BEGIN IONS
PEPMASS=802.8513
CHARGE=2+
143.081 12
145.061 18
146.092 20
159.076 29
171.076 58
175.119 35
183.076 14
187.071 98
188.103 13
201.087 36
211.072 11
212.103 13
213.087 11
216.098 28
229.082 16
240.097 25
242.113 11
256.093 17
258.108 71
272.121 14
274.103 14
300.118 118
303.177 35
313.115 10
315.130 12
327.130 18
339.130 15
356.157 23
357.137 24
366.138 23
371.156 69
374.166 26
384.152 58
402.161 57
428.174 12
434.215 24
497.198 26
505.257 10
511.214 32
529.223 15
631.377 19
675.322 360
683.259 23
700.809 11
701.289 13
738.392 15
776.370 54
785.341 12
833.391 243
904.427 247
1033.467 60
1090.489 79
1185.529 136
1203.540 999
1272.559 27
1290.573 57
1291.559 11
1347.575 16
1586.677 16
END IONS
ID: GEAGSP[Oxidation]GEAGTP[Oxidation]GAMGAR
Confidence in the match: medium
Ions assigned: 1203.540 y13; 675.322 y7; 904.427 y10; 833.391 y9; 1185.529 y13-H2O; 300.118 int P[Oxidation]GE; 187.071 b2; 1090.489 y12; 258.108 b3; 371.156 int P[Oxidation]GEA; 1033.467 y11; 384.152 b5-H2O; 171.076 int P[Oxidation]G; 402.161 b5; 1290.573 y14; 776.370 y8; 201.087 int EA; 175.119 y1; 303.177 y3; 159.076 a2; 216.098 int AGS; 1272.559 y14-H2O; 374.166 a5; 497.198 b6-H2O; 240.097 b3-H2O; 434.215 y4; 683.259 b8-H2O; 145.061 int GS; 529.223 int P[Oxidation]GEAGT; 183.076 int EA-H2O; 315.130 b4; 428.174 int P[Oxidation]GEAG; 143.081 int P[Oxidation]G-CO; 700.809 y16-H2O++; 242.113 int P[Oxidation]GA; 505.257 y5

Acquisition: The origin of the sample is Danio rerio. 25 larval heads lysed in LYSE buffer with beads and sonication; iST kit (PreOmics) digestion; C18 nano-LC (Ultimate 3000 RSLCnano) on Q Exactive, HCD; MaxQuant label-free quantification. Sample details: material: larval heads. Proteins were digested with trypsin. Run on Q Exactive. Multiply charged fragments may be listed at their singly charged m/z, since the data were charge-deconvoluted.